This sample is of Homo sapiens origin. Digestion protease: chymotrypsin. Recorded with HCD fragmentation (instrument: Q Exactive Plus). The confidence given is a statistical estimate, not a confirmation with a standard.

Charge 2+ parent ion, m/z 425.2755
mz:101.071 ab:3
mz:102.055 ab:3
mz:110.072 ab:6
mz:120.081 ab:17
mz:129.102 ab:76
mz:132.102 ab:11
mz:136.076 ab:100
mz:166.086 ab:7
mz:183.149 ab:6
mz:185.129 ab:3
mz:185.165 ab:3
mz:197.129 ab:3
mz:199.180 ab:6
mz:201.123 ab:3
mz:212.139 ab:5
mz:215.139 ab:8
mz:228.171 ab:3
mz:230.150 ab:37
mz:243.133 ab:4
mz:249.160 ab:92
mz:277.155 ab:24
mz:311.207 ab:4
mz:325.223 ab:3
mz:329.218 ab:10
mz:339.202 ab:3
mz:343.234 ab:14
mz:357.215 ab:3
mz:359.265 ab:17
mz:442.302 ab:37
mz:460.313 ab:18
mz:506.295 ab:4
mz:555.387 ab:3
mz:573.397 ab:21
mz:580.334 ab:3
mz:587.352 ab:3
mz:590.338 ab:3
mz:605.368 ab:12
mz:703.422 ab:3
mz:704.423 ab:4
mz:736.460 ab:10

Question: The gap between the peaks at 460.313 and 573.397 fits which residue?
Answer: Peak-to-peak difference 113.084; matches leucine or isoleucine (L/I), residue mass 113.084.

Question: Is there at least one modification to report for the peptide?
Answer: Nope.

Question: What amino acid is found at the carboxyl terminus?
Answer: Leucine or isoleucine (L/I).

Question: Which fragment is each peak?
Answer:
132.102: y1
136.076: Y immonium
197.129: internal-IT-H2O
212.139: internal-TK-H2O
215.139: internal-IT
228.171: internal-KV
230.150: internal-TK
249.160: a2
277.155: b2
311.207: internal-TKV-H2O
325.223: internal-ITK-H2O
329.218: internal-TKV
343.234: internal-ITK
359.265: y3
442.302: y4-H2O
460.313: y4
506.295: internal-YITK
555.387: y5-H2O
573.397: y5
736.460: y6

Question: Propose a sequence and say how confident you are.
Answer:
1) LYITKVL	0.98

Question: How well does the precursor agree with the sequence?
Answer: Error -0.8 ppm vs. calculated m/z 425.2758.

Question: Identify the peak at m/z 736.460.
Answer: The annotation at m/z 736.460 is y6, which stands for the last 6 residues (YITKVL), charge 1+.

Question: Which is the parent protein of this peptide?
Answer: ER lumen protein-retaining receptor 2 (KDELR2, P33947), residues 197 to 203 (not unique: other genes encoding it, 1).